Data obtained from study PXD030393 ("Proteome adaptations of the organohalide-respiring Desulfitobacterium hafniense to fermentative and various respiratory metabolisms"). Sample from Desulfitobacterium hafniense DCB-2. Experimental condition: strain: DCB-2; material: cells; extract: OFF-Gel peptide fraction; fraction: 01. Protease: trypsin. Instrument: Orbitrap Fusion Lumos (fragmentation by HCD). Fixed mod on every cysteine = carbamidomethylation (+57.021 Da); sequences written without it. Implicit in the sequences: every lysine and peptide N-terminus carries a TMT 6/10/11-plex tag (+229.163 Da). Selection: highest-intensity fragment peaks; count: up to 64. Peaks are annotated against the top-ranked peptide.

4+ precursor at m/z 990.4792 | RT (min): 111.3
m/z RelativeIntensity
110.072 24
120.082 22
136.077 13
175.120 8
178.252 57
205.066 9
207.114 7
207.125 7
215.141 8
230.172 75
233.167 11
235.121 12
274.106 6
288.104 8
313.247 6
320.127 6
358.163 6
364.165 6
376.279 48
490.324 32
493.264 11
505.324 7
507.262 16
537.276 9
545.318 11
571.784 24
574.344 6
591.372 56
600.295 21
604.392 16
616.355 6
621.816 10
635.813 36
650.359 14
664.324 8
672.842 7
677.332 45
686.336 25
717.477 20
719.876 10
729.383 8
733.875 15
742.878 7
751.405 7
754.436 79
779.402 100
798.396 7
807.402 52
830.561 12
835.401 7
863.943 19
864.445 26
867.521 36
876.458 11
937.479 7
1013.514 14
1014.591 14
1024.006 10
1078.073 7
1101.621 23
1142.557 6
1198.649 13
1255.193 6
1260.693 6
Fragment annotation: 376.279: y1 | 490.324: y2 | 591.372: y3 | 754.436: y4 | 867.521: y5 | 1014.591: y6 | 1101.621: y7 | 537.276: b2 | 650.359: b3 | 779.402: b4 | 876.458: b5 | 1013.514: b6 | 507.262: b6(2+) | 1142.557: b7 | 571.784: b7(2+) | 600.295: b8(2+) | 635.813: b9(2+) | 686.336: b10(2+) | 742.878: b11(2+) | 807.402: b12(2+) | 863.943: b13(2+) | 937.479: b14(2+) | 574.344: y3-NH3 | 677.332: b10-H2O(2+) | 733.875: b11-H2O(2+) | 798.396: b12-H2O(2+) | 751.405: a4 | 205.066: int GM[Oxidation] | 207.125: int PH-CO | 215.141: int TI | 235.121: int PH | 274.106: int TDG | 320.127: int FGD | 364.165: int EPH | 110.072: immonium H | 120.082: immonium F | 136.077: immonium Y | 230.172: tag ion | 864.445: b13(2+) 13C
Candidates: {"FCLEPHEGATIELFGDSTDGM[Oxidation]M[Oxidation]GTSFIYTNK": 0.99}
Monoisotopic mass: 3957.8517 Da; Error: +9.1 ppm; Share of listed intensity explained: 77%; Cleavages seen: 20 of 30; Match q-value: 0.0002; Protein's organism: Desulfitobacterium hafniense; Precursor neutral mass: 3957.888 Da